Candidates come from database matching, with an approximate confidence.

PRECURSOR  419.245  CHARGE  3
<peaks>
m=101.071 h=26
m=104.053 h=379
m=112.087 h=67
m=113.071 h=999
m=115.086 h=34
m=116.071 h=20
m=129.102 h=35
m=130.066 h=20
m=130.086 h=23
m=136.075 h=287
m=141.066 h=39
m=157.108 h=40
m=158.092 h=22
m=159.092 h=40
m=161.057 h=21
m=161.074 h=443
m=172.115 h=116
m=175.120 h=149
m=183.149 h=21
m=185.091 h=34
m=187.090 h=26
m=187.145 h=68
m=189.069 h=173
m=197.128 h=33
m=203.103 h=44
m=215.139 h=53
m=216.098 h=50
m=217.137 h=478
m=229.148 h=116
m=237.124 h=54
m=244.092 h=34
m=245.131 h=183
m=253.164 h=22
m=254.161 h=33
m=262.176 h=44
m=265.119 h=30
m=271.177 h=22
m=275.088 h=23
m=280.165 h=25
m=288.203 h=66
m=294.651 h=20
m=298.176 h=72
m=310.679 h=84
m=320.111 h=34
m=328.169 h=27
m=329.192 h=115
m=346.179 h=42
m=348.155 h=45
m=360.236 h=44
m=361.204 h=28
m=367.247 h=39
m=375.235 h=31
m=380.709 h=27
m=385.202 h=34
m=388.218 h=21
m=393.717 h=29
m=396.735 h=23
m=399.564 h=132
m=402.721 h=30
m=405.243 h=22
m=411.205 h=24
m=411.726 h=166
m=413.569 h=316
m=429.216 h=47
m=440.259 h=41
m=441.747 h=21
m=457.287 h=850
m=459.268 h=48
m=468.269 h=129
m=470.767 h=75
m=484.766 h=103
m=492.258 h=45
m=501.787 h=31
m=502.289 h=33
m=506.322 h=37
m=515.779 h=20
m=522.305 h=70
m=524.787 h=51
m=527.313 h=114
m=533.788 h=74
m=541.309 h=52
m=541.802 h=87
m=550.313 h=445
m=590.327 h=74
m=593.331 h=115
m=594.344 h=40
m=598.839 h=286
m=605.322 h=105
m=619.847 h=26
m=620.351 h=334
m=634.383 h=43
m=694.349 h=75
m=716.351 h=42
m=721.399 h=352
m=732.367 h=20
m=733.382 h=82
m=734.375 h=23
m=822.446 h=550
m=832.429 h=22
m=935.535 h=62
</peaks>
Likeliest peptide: RPLRQWMLR
Conf.: near certain
Competing matches: nothing close
Modified residues: none
Formula: C56H94N20O11S
Monoisotopic mass: 1254.7132 Da
Cleavages seen: 7 of 8
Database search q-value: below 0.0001
Organism: Akkermansia muciniphila
Assigned peaks: 101.071 = imm(Q) | 104.053 = imm(M) | 112.087 = imm(R-NH3) | 157.108 = y1-H2O | 158.092 = y1-NH3 | 159.092 = imm(W) | 175.120 = y1 | 254.161 = b2 | 262.176 = b4²⁺ | 271.177 = y2-NH3 | 288.203 = y2 | 294.651 = y4-NH3²⁺ | 367.247 = b3 | 413.569 = prec-NH3³⁺ | 484.766 = b7²⁺ | 501.787 = y7²⁺ | 502.289 = y7²⁺ isotope | 506.322 = b4-NH3 | 541.309 = b8²⁺ | 541.802 = y8-NH3²⁺ | 550.313 = y8²⁺ | 605.322 = y4 | 634.383 = b5-NH3 | 716.351 = y5-NH3 | 733.382 = y5
Probably co-isolated: GMMLTTYPGRK, charge 3, m/z 418.88; its peaks: 189.069 = b2 | 320.111 = b3 | 360.236 = y3 | 457.287 = y4 | 620.351 = y5 | 721.399 = y6 | 822.446 = y7 | 935.535 = y8

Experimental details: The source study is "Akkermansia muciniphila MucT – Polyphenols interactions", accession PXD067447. Biological source: Akkermansia muciniphila ATCC BAA-835. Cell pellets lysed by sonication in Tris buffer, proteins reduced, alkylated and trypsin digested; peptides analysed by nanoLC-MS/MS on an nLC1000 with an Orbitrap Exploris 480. Sample details: strain: MucT (ATCC BAA-835); material: cells; medium: basal medium; treatment: vehicle control; time: 21 h. The digestion used trypsin. The instrument was Orbitrap Exploris 480, and the fragmentation method was HCD.